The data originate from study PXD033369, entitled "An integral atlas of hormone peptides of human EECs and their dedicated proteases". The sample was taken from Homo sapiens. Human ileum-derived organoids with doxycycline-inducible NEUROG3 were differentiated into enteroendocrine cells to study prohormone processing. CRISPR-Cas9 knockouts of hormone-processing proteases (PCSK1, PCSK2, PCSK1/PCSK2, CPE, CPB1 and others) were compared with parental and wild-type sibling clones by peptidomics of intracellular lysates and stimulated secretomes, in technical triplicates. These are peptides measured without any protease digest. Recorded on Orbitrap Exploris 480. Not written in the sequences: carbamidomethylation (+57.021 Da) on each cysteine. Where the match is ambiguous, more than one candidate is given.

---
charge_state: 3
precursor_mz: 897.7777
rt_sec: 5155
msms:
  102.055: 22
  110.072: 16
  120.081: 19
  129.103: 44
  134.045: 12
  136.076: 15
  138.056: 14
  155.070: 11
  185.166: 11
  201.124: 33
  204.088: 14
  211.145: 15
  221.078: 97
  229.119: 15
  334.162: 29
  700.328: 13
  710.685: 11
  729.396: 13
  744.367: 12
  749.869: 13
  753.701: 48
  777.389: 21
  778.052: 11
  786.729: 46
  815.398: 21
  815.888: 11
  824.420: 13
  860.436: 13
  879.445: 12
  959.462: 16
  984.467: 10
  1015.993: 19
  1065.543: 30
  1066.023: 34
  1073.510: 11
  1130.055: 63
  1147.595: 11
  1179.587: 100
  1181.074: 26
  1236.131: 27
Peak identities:
134.05 y1
221.08 y2
334.16 y3
211.15 b2
700.33 b13++
749.87 b14++
815.40 b15++
879.45 b16++
959.46 b17++
1015.99 b18++
1065.54 b19++
1130.06 b20++
1179.59 b21++
1236.13 b22++
201.12 IS internal
229.12 EV internal
102.06 imm. E
Top hit: LPVNSPM[Oxidation]NKGDTEVMKCIVEVISD, probability 90%; LPVNSPMNKGDTEVM[Oxidation]KCIVEVISD, probability 5%
These differ only in where the modification sits.
Mods: oxidation on M7; Chemical formula: C113H191N29O40S3; Calculated mass: 2690.2965 Da; Matched intensity: 55%; Species: Homo sapiens